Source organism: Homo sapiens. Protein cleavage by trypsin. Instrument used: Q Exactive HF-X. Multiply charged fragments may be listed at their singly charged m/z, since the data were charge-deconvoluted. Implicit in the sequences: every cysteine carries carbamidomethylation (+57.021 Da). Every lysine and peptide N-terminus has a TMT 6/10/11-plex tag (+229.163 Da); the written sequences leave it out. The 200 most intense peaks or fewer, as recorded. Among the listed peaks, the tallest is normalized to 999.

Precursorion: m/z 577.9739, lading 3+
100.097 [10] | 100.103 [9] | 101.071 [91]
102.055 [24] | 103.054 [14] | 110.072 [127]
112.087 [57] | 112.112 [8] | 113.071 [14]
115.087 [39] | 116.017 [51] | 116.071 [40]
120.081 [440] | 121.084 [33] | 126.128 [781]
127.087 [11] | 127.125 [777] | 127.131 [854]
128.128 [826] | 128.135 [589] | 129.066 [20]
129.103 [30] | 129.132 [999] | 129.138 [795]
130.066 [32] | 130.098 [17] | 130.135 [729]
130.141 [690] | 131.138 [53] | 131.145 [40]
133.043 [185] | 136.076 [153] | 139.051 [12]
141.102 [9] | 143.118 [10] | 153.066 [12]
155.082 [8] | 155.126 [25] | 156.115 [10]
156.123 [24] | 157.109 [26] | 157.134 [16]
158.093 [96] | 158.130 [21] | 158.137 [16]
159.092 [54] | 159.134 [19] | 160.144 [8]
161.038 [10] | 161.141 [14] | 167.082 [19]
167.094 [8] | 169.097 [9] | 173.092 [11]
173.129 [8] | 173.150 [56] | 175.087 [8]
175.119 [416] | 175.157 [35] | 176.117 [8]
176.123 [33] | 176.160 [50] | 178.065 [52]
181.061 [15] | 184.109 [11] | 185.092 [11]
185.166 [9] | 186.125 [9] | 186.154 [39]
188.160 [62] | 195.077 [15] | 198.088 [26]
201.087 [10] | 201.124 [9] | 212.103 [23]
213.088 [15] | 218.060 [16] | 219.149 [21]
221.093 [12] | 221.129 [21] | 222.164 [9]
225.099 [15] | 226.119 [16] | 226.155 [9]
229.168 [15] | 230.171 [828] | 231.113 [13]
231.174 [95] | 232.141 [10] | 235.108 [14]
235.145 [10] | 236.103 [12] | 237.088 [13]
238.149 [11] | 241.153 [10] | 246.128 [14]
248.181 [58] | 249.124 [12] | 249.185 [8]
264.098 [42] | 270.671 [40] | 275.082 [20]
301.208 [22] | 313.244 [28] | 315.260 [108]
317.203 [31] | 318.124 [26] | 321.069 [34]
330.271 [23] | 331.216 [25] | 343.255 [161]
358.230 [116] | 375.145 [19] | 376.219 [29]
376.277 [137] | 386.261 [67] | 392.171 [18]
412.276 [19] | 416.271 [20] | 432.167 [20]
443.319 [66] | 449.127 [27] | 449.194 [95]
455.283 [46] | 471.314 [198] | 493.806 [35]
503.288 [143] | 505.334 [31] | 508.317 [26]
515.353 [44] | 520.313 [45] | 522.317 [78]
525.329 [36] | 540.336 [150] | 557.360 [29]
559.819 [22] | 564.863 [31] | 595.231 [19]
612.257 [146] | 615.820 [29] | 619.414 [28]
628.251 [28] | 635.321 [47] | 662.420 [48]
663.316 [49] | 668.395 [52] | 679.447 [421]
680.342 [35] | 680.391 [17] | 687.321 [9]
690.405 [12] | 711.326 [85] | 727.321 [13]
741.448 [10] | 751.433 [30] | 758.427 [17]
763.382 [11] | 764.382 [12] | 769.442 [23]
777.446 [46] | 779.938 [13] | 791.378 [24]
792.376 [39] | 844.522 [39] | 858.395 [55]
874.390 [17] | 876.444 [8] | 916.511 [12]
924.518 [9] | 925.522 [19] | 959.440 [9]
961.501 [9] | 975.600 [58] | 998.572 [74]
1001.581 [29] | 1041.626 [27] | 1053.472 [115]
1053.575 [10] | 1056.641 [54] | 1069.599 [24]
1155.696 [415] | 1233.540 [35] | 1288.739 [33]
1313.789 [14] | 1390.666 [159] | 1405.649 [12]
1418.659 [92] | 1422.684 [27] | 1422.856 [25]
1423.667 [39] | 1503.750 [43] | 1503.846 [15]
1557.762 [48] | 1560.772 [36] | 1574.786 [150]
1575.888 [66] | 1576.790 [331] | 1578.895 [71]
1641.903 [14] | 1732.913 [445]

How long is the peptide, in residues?
Length: 9 residues.

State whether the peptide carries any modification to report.
The answer is no.

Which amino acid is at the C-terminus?
Arginine, i.e. R.

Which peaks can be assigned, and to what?
175.119 -> y1 | 679.447 -> y3 | 1069.599 -> y6 | 343.255 -> b1 | 503.288 -> b2 | 663.316 -> b3 | 791.378 -> b4 | 1053.472 -> b6 | 157.109 -> y1-18 | 158.093 -> y1-17 | 515.353 -> y2-17 | 662.420 -> y3-17 | 777.446 -> y4-17 | 924.518 -> y5-17 | 315.260 -> a1 | 635.321 -> a3 | 763.382 -> a4 | 449.127 -> CCQ internal | 101.071 -> imm Q | 112.087 -> imm R-17 | 120.081 -> imm F | 133.043 -> imm C(cam) | 230.171 -> intact tag | 126.128 -> reporter | 127.125 -> reporter | 127.131 -> reporter | 128.128 -> reporter | 128.135 -> reporter | 129.132 -> reporter | 129.138 -> reporter | 130.135 -> reporter | 130.141 -> reporter | 131.138 -> reporter | 131.145 -> reporter | 121.084 -> imm F iso1 | 176.123 -> y1 iso1 | 231.174 -> intact tag iso1

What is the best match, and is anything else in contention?
ICCQFDFKR
Conf.: 99%

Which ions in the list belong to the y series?
y1, y3 and y6.

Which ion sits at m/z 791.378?
The signal at m/z 791.378 corresponds to b4, namely the first 4 residues (ICCQ), charge 1+.

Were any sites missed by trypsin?
1, namely after K8.